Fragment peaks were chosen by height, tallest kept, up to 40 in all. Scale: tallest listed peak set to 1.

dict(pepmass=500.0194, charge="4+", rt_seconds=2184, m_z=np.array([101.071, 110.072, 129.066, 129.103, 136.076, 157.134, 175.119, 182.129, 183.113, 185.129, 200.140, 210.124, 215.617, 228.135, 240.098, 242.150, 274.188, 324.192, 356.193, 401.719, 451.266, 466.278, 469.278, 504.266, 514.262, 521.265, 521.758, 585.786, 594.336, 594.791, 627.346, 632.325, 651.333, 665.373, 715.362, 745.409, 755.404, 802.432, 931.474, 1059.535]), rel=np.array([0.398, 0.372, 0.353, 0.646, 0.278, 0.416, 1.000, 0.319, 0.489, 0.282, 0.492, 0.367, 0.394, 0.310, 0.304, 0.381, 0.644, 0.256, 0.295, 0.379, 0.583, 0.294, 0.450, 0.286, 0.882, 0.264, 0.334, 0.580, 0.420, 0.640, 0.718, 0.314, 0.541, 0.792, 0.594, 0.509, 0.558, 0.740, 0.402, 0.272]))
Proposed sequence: QVIAGVGALEQEHAQYKR
Certainty: 99%
Chemical formula: C87H141N27O27
Calculated monoisotopic mass: 1996.0490 Da
Precursor mass error: -0.3 ppm
Share of listed intensity explained: 66%
From protein: Ras GTPase-activating protein 3 (RASA3, Q14644)
Protein positions: 782-799
Observed mass: 1996.048 Da
Order not fixed by the main ion series: Q1-V2, I3-G5, G7-A8, Y16-K17
Assigned peaks:
101.071 a1
110.072 imm(H)
129.066 AG internal
136.076 imm(Y)
157.134 IA-CO internal
175.119 y1
185.129 IA internal
200.140 a2
210.124 b2-H2O
228.135 b2
242.150 IAG internal
324.192 b3-NH3
401.719 y6²⁺
451.266 b5-H2O
466.278 y3
469.278 b5
521.265 y8-H2O²⁺
521.758 y8-NH3²⁺
585.786 y9-H2O²⁺
594.336 y4
594.791 y9²⁺
651.333 y10²⁺
665.373 y5
715.362 y12²⁺
802.432 y6
931.474 y7
1059.535 y8
Probably mixed in: EREVLQLQEEVK, 3+, precursor 500.61. Ions: y4 504.266, b4 514.262, b5 627.346, y5 632.325, y6 745.409, b6 755.404

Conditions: Antibody cross-linked to CNBr-activated Sepharose 4B, pull-down from membrane or nuclear extracts; target band excised from Coomassie-stained SDS-PAGE, in-gel digested; LC-MS/MS on Q Exactive or LTQ Orbitrap Velos. The protein sample was treated with trypsin for digestion. Ions fragmented via HCD.